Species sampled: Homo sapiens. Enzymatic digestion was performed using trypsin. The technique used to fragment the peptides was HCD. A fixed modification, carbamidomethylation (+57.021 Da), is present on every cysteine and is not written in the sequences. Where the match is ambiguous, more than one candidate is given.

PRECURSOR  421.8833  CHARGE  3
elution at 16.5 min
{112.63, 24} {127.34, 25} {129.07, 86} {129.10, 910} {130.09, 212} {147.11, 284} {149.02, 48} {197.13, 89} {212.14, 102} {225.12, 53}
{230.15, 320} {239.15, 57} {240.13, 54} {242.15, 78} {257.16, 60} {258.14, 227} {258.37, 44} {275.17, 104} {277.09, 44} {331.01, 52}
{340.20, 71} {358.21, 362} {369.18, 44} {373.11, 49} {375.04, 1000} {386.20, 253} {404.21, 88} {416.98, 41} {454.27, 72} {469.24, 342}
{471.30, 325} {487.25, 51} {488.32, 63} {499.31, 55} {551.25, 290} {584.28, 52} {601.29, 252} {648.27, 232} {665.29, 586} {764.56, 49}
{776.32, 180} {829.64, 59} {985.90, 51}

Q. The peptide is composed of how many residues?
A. Number of residues: 10.

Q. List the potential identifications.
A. TKQIQNM[Oxidation]EQK
Estimated probability: 99%

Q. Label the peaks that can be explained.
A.
* 129.10 = y1-H2O
* 130.09 = y1-NH3
* 147.11 = y1
* 212.14 = b2-H2O
* 230.15 = b2
* 242.15 = internal QI
* 257.16 = y2-H2O
* 258.14 = y2-NH3
* 275.17 = y2
* 277.09 = internal M[Oxidation]E
* 340.20 = b3-H2O
* 358.21 = b3
* 386.20 = y3-H2O
* 404.21 = y3
* 454.27 = b4-NH3
* 471.30 = b4
* 487.25 = y4-CH4SO
* 551.25 = y4
* 601.29 = y5-CH4SO
* 648.27 = y5-NH3
* 665.29 = y5
* 776.32 = y6-NH3

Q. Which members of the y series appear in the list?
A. y1, y2, y3, y4 and y5.